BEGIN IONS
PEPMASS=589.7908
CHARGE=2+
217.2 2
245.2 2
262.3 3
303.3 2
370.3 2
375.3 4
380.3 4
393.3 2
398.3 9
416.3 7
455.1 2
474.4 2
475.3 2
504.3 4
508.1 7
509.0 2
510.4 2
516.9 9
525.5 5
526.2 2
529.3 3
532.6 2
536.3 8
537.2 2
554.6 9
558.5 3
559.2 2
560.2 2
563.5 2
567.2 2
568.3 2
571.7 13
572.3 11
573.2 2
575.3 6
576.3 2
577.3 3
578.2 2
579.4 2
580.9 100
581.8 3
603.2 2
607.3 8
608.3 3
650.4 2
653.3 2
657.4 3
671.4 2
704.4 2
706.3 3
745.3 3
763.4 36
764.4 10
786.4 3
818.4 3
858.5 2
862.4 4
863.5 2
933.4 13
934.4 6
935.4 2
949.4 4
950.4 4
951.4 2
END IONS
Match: AGTSVGVVDMDK
Probability correct: 99%
Lower-ranked matches: n/a
Modified residues: none; Error: +1.8 ppm; Backbone bonds with an ion: 8 of 11
Matched peaks: 398.3 b5-H2O, 416.3 b5, 508.1 y4, 509.0 y4 13C, 516.9 y10-H2O++, 554.6 y11++, 572.3 b7, 573.2 b7 13C, 580.9 precursor-H2O++, 607.3 y5, 608.3 y5 13C, 653.3 b8-H2O, 671.4 b8, 706.3 y6, 745.3 y7-H2O, 763.4 y7, 764.4 y7 13C, 786.4 b9, 862.4 y8, 863.5 y8 13C, 949.4 y9

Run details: Sample source (organism): Magallana gigas. Conditions of this sample: material: gill mitochondria; extract: phosphoprotein-enriched mitochondrial proteins. For digestion, trypsin was used. Fragment masses are of low resolution, good to about 0.5 m/z.